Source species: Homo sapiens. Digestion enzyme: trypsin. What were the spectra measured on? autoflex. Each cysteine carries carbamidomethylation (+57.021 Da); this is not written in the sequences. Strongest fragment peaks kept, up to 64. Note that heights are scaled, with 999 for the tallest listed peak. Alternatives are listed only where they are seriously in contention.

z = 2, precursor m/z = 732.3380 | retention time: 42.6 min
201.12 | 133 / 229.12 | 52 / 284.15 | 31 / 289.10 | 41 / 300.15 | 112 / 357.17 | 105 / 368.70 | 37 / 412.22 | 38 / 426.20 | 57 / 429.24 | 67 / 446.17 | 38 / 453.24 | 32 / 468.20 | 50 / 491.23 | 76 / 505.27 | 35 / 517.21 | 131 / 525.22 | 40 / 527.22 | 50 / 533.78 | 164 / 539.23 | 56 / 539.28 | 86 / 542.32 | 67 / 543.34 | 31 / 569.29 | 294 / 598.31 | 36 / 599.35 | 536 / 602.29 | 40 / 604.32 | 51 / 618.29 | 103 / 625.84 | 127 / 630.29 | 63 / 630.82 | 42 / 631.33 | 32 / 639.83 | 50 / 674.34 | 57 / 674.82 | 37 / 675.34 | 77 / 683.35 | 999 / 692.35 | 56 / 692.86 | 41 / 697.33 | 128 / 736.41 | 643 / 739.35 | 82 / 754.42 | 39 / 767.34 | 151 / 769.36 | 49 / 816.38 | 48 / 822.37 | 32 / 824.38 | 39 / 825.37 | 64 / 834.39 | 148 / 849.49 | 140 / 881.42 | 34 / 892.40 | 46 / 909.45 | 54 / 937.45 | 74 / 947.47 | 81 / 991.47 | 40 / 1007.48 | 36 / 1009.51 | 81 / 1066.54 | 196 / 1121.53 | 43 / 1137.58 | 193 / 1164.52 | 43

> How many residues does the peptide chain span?
Residues: 13.

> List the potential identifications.
#1 DLAGCIHGLS(+79.97)NVK, 0.99

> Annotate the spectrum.
y4 527.22
y6 697.33
y7 834.39
y8 947.47
y10 1164.52
y11++ 618.29
y12++ 674.82
b2 229.12
b3 300.15
b4 357.17
b5 517.21
b6 630.29
b7 767.34
b8 824.38
b9 937.45
y4-H3PO4 429.24
y5-H3PO4 542.32
y6-H3PO4 599.35
y7-H3PO4 736.41
y7-H2O 816.38
y7-H3PO4++ 368.70
y8-H3PO4 849.49
y9-H3PO4 1009.51
y9-H3PO4++ 505.27
y10-H3PO4 1066.54
y10-H3PO4++ 533.78
y11-H3PO4 1137.58
y11-H3PO4++ 569.29
y12-H3PO4++ 625.84
a2 201.12
a6 602.29
a7 739.35
a9 909.45
p-H3PO4++ 683.35
AGC internal 289.10
GCIH internal 468.20

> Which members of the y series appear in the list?
y4, y6, y7, y8, y10, y11 and y12.

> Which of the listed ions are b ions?
b2, b3, b4, b5, b6, b7, b8 and b9.

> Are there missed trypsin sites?
No missed sites.

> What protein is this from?
Isocitrate dehydrogenase [NADP], mitochondrial (IDH2, P48735), residues 414 to 426.